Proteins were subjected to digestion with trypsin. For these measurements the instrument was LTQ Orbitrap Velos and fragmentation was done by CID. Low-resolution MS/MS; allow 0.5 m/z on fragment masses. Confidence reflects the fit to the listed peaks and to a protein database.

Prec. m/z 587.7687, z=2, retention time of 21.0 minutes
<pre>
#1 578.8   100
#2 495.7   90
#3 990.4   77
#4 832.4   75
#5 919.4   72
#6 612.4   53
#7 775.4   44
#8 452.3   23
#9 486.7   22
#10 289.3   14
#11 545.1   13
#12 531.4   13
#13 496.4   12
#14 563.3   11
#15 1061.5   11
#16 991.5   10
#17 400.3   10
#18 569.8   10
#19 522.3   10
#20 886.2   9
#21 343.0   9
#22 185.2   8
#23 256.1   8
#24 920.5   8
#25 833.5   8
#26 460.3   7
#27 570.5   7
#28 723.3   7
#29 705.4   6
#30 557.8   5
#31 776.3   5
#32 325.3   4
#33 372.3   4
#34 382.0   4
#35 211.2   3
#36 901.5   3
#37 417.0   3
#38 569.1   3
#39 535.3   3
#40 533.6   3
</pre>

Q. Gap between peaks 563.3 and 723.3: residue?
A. The step is 160.0; cysteine (C) with carbamidomethylation has residue mass 160.0 and matches it.

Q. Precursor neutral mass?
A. (m/z − 1.00728) × 2 = 1173.523 Da.

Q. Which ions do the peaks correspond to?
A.
185.2	b_2+
256.1	b_3+
289.3	y_3+
325.3	b_4-H2O+
343.0	b_4+
372.3	a_5+
400.3	b_5+
452.3	y_4+
460.3	y_8++
486.7	y_9-H2O++
495.7	y_9++
522.3	y_10-H2O++
531.4	y_10++
535.3	a_6+
563.3	b_6+
578.8	p-H2O++
612.4	y_5+
705.4	b_7-H2O+
723.3	b_7+
775.4	y_6+
776.3	y_6+ isotope
832.4	y_7+
833.5	y_7+ isotope
901.5	y_8-H2O+
919.4	y_8+
920.5	y_8+ isotope
990.4	y_9+
991.5	y_9+ isotope
1061.5	y_10+

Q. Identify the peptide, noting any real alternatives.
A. IAASGYC[Carbamidomethyl]YGGR
Assignment confidence: 99%

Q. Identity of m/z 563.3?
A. m/z 563.3 is due to b_6+, that is, the first 6 residues (IAASGY), charge 1+.

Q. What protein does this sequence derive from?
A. Dienelactone hydrolase domain-containing protein (BN1723_009068, A0A0G4KL25), residues 621 to 631 (other genes whose proteins hold it: 3).

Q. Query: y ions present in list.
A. y3, y4, y5, y6, y7, y8, y9 and y10.